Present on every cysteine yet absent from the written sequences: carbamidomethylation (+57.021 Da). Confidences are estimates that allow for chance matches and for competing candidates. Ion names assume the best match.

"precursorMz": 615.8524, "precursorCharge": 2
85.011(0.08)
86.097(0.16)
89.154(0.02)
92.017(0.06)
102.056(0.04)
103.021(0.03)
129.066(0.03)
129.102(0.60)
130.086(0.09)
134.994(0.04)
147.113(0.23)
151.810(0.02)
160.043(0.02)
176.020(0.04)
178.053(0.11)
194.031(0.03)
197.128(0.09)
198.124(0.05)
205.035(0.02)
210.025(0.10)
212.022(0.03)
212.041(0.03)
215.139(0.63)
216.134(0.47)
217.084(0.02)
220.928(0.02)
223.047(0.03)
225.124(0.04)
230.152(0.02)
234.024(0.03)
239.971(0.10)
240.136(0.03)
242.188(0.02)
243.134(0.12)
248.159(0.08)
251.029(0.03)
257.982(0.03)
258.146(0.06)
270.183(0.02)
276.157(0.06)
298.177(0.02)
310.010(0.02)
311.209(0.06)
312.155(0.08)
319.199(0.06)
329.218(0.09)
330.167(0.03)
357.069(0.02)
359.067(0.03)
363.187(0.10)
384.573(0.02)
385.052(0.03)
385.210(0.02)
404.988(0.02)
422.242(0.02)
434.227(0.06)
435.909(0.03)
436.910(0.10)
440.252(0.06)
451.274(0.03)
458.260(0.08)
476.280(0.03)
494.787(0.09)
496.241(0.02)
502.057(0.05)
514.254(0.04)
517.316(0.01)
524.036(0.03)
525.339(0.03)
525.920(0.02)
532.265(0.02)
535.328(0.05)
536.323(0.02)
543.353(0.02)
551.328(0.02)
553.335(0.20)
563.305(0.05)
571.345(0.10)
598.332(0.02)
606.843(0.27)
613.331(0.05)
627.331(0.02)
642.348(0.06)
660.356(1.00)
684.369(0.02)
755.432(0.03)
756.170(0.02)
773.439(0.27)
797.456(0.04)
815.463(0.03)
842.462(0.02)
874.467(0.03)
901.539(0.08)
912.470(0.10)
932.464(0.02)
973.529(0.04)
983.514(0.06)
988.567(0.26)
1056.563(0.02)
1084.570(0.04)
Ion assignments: y1 +K 147.113; y2 +E 276.157; y3 +S 363.187; y5 +SL 563.305; y6 +P 660.356; y7 +I 773.439; y8 +K 901.539; y8^2+ 451.274; y9 +S 988.567; y9^2+ 494.787; y10^2+ +I 551.328; b2 +EI 243.134; b3 +S 330.167; b4 +K 458.260; b5 +I 571.345; b7 +PS 755.432; y1-H2O 129.102; y1-NH3 130.086; y2-H2O 258.146; y6-H2O 642.348; b2-H2O 225.124; b3-H2O 312.155; b4-H2O 440.252; b5-H2O 553.335; a1 102.056; a2 215.139; a5 543.353; parent-H2O^2+ 606.843; internal-SK-H2O 198.124; internal-SK 216.134; internal-SE 217.084; internal-KI 242.188; internal-IPS 298.177; internal-ISK-H2O 311.209; internal-ISK 329.218; internal-PSLS 385.210; internal-PSLSE 514.254; imm L/I 86.097
Candidate sequences:
1. EISKIPSLSEK	99%
Calculated monoisotopic mass: 1229.6867 Da
Backbone bonds with an ion: 10 of 10
Species: Arabidopsis thaliana
Measured neutral mass: 1229.690 Da
Stretches of unproven order: none

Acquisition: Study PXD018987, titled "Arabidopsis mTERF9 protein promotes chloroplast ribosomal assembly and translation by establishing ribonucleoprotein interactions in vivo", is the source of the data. Taxon: Arabidopsis thaliana. Cleavage enzyme: trypsin. Run on Q Exactive.